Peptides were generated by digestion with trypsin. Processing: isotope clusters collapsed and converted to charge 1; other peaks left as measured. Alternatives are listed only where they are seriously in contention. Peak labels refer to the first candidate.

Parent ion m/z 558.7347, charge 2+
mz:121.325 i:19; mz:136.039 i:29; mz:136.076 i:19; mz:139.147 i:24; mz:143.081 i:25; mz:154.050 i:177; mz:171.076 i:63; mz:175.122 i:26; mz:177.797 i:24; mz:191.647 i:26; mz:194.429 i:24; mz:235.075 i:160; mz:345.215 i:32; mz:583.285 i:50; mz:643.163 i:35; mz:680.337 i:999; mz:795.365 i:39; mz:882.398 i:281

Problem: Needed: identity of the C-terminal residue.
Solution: Arginine, written R.

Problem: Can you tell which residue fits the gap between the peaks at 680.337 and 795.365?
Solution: A gap of 115.028 fits aspartate (D), residue mass 115.027.

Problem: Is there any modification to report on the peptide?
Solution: Yes, the peptide bears oxidation on M2.

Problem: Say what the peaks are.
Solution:
| m/z | ion |
|---|---|
| 175.122 | y1+ |
| 583.285 | y5+ |
| 680.337 | y6+ |
| 795.365 | y7+ |
| 882.398 | y8+ |
| 235.075 | b2+ |
| 171.076 | b2-CH4SO+ |
| 136.076 | imm. Y |

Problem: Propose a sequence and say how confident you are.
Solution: SM[Oxidation]SDPGTSYR (prob. 99%)

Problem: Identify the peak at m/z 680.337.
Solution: It is y6+ at m/z 680.337: the last 6 residues (PGTSYR), charge 1+.

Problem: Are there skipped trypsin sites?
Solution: No site was missed.

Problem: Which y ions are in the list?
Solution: y1, y5, y6, y7 and y8.